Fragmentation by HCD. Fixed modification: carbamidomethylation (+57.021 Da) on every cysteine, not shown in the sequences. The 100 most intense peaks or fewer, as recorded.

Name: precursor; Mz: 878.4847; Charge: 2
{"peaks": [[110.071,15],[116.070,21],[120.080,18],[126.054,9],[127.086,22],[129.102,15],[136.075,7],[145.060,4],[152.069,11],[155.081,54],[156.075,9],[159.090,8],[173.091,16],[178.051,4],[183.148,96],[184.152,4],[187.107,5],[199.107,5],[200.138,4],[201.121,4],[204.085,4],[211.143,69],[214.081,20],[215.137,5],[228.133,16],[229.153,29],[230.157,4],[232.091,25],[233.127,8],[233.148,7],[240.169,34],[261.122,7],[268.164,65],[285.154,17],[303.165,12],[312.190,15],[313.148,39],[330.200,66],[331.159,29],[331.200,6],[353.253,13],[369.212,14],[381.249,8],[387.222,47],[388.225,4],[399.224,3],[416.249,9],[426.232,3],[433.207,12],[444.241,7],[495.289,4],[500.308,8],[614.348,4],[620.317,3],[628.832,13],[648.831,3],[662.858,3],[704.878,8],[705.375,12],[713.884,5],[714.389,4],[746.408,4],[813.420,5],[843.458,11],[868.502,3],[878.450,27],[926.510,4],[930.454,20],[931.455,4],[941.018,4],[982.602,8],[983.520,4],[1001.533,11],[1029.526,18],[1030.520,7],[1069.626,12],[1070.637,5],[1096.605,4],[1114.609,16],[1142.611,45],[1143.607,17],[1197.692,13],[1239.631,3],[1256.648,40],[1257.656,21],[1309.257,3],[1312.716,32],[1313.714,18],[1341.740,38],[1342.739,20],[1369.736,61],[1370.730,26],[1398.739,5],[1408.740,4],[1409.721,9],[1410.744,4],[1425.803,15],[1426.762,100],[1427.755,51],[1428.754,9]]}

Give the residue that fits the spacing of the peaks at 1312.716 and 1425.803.
The residue mass of leucine or isoleucine (L/I) is 113.084, which matches the gap of 113.087.

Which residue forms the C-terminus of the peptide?
Threonine, T.

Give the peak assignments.
y2 +IT: 233.148
y3 +P: 330.200
y4 +G: 387.222
y5 +L: 500.308
y6 +N: 614.348
y9 +RVL: 982.602
y10 +S: 1069.626
y11 +Q: 1197.692
y12 +D: 1312.716
y13 +I: 1425.803
b2 +SG: 145.060
b3 +S: 232.091
b4 +V: 331.159
b5 +I: 444.241
b9: 930.454
b10 +V: 1029.526
b11 +L: 1142.611
b12 +N: 1256.648
b12^2: 628.832
b13 +L: 1369.736
b14 +G: 1426.762
b14^2: 713.884
y2-18: 215.137
y3-18: 312.190
y4-18: 369.212
b3-18: 214.081
b4-18: 313.148
b5-18: 426.232
b12-17: 1239.631
b12-17^2: 620.317
b14-18: 1408.740
b14-17: 1409.721
b14-18^2: 704.878
b14-17^2: 705.375
a4: 303.165
a5: 416.249
a10: 1001.533
a11: 1114.609
a13: 1341.740
int. GP-28: 127.086
int. GP: 155.081
int. PI-28: 183.148
int. SV: 187.107
int. LN-28: 200.138
int. PI: 211.143
int. LN: 228.133
int. LGP: 268.164
int. NLG: 285.154
int. LGPI: 381.249
int. PI-28 13C: 184.152
y3 13C: 331.200
y4 13C: 388.225
b14^2 13C: 714.389
b9 13C: 931.455
y10 13C: 1070.637
b11 13C: 1143.607
b12 13C: 1257.656
y12 13C: 1313.714
a13 13C: 1342.739
b13 13C: 1370.730
b14 13C: 1427.755
b14 13C2: 1428.754

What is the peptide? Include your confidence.
SGSVIDQSRVLNLGPIT [99%]

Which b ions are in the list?
b2, b3, b4, b5, b9, b10, b11, b12, b13 and b14.